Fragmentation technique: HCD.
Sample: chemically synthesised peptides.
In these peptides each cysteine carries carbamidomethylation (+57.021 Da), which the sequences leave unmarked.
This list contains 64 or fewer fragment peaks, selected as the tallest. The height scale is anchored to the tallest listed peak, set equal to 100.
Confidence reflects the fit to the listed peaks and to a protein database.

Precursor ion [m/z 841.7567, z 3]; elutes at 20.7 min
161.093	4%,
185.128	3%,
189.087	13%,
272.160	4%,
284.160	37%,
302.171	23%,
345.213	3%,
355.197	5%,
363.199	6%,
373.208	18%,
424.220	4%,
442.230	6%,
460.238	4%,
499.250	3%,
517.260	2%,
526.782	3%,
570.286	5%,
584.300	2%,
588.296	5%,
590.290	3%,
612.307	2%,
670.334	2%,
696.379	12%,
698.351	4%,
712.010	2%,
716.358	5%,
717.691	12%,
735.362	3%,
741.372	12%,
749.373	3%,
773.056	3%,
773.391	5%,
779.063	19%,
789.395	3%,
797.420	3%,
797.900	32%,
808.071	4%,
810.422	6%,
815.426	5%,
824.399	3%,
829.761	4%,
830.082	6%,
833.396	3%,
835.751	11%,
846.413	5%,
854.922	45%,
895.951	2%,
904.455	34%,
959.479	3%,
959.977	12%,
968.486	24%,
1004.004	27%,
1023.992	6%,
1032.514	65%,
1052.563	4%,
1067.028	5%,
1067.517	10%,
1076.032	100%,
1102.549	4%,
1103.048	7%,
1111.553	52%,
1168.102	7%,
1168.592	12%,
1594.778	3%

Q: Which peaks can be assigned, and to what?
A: 363.20 (y3), 696.38 (y6), 810.42 (y7), 1052.56 (y9), 526.78 (y9++), 584.30 (y10++), 749.37 (y13++), 797.90 (y14++), 854.92 (y15++), 904.46 (y16++), 968.49 (y17++), 1004.00 (y18++), 1032.51 (y19++), 1076.03 (y20++), 1111.55 (y21++), 741.37 (y21+++), 1168.10 (y22++), 779.06 (y22+++), 808.07 (y23+++), 189.09 (b2), 302.17 (b3), 373.21 (b4), 460.24 (b5), 517.26 (b6), 588.30 (b7), 716.36 (b8), 815.43 (b9), 789.40 (y14-NH3++), 846.41 (y15-NH3++), 895.95 (y16-NH3++), 959.48 (y17-H2O++), 959.98 (y17-NH3++), 1067.03 (y20-H2O++), 1067.52 (y20-NH3++), 1102.55 (y21-H2O++), 284.16 (b3-H2O), 355.20 (b4-H2O), 442.23 (b5-H2O), 499.25 (b6-H2O), 570.29 (b7-H2O), 698.35 (b8-H2O), 797.42 (b9-H2O), 161.09 (a2), 345.21 (a4), 835.75 (parent-H2O+++), 185.13 (internal LA), 272.16 (internal SLA), 1103.05 (y21-H2O++ M+1)

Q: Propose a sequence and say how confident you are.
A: TSLASGAQVNPTTQDNKNPHVTSR
Probability correct: 0.99